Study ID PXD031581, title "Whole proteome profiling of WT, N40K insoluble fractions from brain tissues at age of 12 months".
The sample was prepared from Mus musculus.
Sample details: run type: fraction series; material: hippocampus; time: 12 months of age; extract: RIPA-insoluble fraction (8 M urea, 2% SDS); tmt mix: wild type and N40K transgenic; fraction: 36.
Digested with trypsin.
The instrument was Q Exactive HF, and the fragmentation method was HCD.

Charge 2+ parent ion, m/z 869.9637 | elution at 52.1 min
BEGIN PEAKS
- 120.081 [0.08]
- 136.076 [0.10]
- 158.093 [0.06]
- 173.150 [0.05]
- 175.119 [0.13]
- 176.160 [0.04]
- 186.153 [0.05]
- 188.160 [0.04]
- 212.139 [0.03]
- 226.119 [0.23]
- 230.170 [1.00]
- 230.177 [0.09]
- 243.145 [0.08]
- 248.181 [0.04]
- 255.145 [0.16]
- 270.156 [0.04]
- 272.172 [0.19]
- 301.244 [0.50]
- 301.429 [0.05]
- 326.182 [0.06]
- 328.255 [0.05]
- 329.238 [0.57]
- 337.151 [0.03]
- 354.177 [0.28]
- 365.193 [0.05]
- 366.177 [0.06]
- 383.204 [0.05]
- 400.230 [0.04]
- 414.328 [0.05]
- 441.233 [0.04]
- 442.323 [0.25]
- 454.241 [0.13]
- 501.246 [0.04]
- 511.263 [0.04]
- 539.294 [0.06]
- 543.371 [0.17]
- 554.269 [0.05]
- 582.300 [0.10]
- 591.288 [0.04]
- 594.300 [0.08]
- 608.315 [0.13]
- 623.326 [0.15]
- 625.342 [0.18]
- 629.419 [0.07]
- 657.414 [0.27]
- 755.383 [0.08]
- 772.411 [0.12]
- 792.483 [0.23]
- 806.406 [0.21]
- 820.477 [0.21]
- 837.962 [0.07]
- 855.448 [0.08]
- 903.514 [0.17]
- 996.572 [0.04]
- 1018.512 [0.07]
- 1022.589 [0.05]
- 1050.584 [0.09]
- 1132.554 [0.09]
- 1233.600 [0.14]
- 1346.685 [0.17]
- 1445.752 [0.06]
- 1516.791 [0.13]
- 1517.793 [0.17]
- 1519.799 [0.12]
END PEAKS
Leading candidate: [+229.1629]-VLTNYM[+15.9949]FPQQPR
Confidence: 99%
Mods: a TMT 6/10/11-plex tag on the N-terminus and oxidation on M6
Elemental formula: C76[13C]4H124N19[15N]O21S
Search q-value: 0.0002
Stretches of unproven order: P8-Q9
Peak labels:
y1 175.119
y2 272.172
y3 400.230
y5 625.342
y6 772.411
b1 329.238
b2 442.323
b3 543.371
b4 657.414
b5 820.477
y1-NH3 158.093
y2-NH3 255.145
y3-NH3 383.204
y4-NH3 511.263
y5-NH3 608.315
y6-NH3 755.383
y7-CH4SO 855.448
y8-CH4SO 1018.512
y9-CH4SO 1132.554
y10-CH4SO 1233.600
y11-CH4SO 1346.685
b6-CH4SO 903.514
b7-CH4SO 1050.584
a1 301.244
a2 414.328
a4 629.419
a5 792.483
parent-CH4SO(2+) 837.962
internal PQ 226.119
internal PQQ 354.177
internal FPQQ 501.246
F immonium 120.081
Y immonium 136.076
tag ion 230.170